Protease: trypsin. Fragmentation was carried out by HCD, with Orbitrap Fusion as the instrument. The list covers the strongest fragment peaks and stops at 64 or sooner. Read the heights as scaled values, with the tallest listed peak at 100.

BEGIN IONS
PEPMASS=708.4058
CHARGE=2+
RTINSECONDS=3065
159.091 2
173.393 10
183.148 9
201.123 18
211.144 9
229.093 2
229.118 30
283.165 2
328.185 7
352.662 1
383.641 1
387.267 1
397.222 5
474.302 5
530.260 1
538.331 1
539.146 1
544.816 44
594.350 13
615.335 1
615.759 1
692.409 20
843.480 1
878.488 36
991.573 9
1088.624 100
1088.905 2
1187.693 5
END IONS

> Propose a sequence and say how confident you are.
{"DIVPLWFASVLR": 0.99}

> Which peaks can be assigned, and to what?
immonium W (159.091); internal-PL-CO (183.148); a2 (201.123); internal-PL (211.144); b2 (229.118); b3 (328.185); y3 (387.267); internal-PLW (397.222); y4 (474.302); y9(2+) (544.816); y10(2+) (594.350); y6 (692.409); y7 (878.488); y8 (991.573); y9 (1088.624); y10 (1187.693)